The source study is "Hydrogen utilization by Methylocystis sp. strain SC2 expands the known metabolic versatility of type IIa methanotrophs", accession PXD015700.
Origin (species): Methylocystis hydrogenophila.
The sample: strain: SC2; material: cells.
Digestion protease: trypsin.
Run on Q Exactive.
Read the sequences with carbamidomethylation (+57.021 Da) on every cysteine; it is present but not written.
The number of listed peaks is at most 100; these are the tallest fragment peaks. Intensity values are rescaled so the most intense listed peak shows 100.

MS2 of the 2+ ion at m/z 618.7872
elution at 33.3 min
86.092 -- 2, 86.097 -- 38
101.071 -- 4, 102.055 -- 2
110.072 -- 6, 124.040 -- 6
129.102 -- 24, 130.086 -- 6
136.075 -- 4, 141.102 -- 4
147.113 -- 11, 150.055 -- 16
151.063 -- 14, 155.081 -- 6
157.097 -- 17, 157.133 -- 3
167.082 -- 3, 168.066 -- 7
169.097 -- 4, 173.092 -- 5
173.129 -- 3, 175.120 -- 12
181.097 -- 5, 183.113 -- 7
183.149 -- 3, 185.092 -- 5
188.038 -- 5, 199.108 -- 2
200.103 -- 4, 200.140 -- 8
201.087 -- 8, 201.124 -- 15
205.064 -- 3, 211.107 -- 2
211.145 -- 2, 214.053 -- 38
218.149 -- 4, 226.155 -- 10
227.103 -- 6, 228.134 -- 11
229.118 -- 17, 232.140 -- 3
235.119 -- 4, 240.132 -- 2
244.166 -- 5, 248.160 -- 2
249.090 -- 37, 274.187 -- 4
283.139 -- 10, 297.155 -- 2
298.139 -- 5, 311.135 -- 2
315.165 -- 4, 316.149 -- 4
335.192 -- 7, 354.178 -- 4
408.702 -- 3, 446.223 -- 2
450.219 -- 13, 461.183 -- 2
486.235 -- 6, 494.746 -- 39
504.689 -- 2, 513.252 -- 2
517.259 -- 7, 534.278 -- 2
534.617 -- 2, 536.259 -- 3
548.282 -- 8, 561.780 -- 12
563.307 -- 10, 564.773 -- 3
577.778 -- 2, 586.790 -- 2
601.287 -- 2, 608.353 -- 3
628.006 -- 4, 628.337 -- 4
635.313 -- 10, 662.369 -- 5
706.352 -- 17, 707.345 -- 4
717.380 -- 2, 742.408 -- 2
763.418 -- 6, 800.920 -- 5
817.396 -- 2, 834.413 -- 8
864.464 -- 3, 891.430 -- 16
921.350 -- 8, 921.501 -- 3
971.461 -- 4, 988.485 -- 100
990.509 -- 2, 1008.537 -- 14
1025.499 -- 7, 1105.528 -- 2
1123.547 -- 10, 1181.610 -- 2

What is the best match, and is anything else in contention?
- TM(+15.99)PGQASPFER, confident

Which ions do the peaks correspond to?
{"y1": 175.120, "y4": 548.282, "y5": 635.313, "y6": 706.352, "y7": 834.413, "y8": 891.430, "y8++": 446.223, "y9": 988.485, "y9++": 494.746, "b2": 249.090, "y7-NH3": 817.396, "y7-H2O++": 408.702, "y9-NH3": 971.461, "y9-NH3++": 486.235, "b2-CH4SO": 185.092, "precursor-CH4SO++": 586.790, "PGQ internal": 283.139, "PGQA internal": 354.178, "Imm-Q": 101.071, "Imm-E": 102.055}